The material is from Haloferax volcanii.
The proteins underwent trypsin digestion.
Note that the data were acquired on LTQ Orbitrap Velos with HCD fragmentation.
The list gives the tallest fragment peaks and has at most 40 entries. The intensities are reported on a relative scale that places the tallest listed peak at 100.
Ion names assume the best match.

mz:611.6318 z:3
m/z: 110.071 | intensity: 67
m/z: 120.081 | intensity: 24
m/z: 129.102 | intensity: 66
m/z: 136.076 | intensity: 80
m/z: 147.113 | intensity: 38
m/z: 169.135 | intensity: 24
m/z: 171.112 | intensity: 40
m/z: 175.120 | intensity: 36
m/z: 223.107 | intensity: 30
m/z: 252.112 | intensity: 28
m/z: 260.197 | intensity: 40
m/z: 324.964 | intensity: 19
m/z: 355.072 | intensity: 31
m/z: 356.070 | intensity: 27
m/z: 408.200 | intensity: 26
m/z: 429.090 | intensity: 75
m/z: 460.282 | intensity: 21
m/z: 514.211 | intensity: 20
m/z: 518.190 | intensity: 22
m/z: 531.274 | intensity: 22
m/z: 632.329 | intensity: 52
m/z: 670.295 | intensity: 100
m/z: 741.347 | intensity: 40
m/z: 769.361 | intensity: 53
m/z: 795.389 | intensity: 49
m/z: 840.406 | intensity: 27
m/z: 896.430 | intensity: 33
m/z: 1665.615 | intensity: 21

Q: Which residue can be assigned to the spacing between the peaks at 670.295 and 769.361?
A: The gap comes to 99.066. The residue that fits is valine (V), residue mass 99.068.

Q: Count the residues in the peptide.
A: Length: 17 residues.

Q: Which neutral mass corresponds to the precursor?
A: The expression (m/z − 1.00728) × 3 evaluates to 1831.874 Da.

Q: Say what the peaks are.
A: 147.113 = y(1) +K | 260.197 = y(2) +L | 460.282 = y(4) +AE | 632.329 = y(6) +GD | 795.389 = y(7) +Y | 896.430 = y(8) +T | 408.200 = b(4) | 670.295 = b(6) +FD | 769.361 = b(7) +V | 840.406 = b(8) +A | 129.102 = a(2) | 171.112 = int. VA | 252.112 = int. NH | 110.071 = H immonium | 120.081 = F immonium | 136.076 = Y immonium

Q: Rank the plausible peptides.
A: GVNHFDVAPTYGDAELK
Probability correct: 0.99
Alternatives: none in contention

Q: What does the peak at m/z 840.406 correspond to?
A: m/z 840.406 is due to b(8), that is, the first 8 residues (GVNHFDVA), charge 1+.

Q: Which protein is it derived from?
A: Aldo/keto reductase (JK351_04475, A0A8T5CLV1), residues 42 to 58 (shared; other genes: 1).